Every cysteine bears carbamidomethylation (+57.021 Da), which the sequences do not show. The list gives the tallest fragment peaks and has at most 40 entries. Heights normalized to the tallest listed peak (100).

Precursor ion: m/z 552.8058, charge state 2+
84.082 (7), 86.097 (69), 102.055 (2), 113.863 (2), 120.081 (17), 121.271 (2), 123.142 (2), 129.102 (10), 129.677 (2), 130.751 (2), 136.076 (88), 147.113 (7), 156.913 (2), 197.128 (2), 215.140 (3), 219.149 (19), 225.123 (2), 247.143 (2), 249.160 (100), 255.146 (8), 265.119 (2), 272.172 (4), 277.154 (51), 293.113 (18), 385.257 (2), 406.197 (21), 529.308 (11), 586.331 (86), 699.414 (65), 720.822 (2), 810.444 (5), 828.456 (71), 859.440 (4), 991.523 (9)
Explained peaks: 249.16 is a2 | 136.08 is imm. Y | 586.33 is y6 | 828.46 is y8 | 86.10 is imm. L/I | 699.41 is y7 | 277.15 is b2 | 406.20 is b3 | 293.11 is internal-YE | 529.31 is y5 | 991.52 is y9 | 255.15 is y2-NH3 | 810.44 is y8-H2O | 272.17 is y2 | 265.12 is internal-YE-CO | 385.26 is y3 | 102.06 is imm. E
Interpretation: LYELGGSLPR (very strong)
Modifications: none; Elemental formula: C50H81N13O15; Monoisotopic mass: 1103.5975 Da; Mass error: -0.4 ppm; Explained intensity: 88%; Backbone bonds with an ion: 7 of 9; Protein: Ferritin, Dps family protein (dps3, A0A060HM71); Organism: Nitrososphaera viennensis; Measured neutral mass: 1103.597 Da; Stretches of unproven order: G6-S7, P9-R10

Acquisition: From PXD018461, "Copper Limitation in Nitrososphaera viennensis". The biological material was derived from Nitrososphaera viennensis EN76. Sample conditions: strain: EN76; material: cells; treatment: copper limitation (TETA chelator); time: 13 days; extract: TRIzol protein extract. Protease for the digest: trypsin. Mass spectrometer: Q Exactive Plus. Charge deconvolution was applied to those fragments whose charge was readable.